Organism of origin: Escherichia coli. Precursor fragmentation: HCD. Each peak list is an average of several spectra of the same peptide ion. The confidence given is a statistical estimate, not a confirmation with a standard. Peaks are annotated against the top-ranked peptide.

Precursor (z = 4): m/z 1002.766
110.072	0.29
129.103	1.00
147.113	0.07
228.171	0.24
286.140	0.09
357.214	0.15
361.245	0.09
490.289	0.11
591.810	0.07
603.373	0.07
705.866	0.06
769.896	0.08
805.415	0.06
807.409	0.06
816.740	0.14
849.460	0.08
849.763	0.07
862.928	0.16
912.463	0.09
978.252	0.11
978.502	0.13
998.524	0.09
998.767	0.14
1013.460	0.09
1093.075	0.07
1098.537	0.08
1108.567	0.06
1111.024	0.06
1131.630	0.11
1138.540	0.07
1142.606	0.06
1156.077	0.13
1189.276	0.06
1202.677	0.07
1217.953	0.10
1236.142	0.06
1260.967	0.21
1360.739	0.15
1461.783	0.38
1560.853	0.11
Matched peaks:
ion	m/z
H immonium	110.07
y1-H2O	129.10
y1	147.11
b2	228.17
internal ADV	286.14
b3	357.21
y3	361.25
y4	490.29
b10 2+	591.81
y5	603.37
b12 2+	705.87
b13 2+	769.90
b14 2+	805.42
b22 3+	816.74
y16 2+	849.46
b23 3+	849.76
b15 2+	862.93
b16 2+	912.46
y21 2+	1093.08
y10	1131.63
y22 2+	1142.61
b21 2+	1156.08
y34 3+	1217.95
y35 3+	1260.97
y13	1360.74
y14	1461.78
y15	1560.85
Suggested sequence: VKESLEQRPDVEQADVSVTEAHVTGTASAEQLIETIK
Confidence in the match: 99%
Explained intensity: 80% | Bond coverage: 17 of 36